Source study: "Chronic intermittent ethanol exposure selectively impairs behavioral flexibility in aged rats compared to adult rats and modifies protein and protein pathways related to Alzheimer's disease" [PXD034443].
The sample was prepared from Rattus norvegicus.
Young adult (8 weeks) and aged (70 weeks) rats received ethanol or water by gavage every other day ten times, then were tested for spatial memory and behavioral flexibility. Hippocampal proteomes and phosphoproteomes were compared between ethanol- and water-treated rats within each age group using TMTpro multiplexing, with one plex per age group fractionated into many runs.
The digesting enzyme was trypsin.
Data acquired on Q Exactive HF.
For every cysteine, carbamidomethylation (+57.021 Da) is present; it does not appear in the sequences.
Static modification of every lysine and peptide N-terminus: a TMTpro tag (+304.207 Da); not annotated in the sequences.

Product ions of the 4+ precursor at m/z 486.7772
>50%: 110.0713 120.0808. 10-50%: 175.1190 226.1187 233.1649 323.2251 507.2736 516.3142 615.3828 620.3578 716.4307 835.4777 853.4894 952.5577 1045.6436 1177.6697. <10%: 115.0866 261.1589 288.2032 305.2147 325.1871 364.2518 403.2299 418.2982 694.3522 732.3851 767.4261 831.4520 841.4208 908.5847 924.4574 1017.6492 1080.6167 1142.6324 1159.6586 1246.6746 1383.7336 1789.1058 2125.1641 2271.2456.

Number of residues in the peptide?
Residue count: 14.

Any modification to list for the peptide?
No modification to report.

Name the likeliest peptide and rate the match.
FLSDPQVHTVLVER [very strong, 98%]

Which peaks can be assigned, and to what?
ion	m/z
imm(H)	110.0713
imm(F)	120.0808
y(1)	175.1190
int PQ	226.1187
intact tag	305.2147
int PQV	325.1871
y(3)	403.2299
y(4)	516.3142
y(5)	615.3828
y(6)	716.4307
b(4)	767.4261
y(7)-H2O	835.4777
y(7)	853.4894
y(8)	952.5577
y(9)	1080.6167
y(10)-H2O	1159.6586
y(10)	1177.6697

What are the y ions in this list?
y1, y3, y4, y5, y6, y7, y8, y9 and y10.

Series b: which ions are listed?
b4.

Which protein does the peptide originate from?
Cytoplasmic dynein 1 heavy chain 1 (Dync1h1, P38650), residues 66 to 79; it is shared, with other genes numbering 1.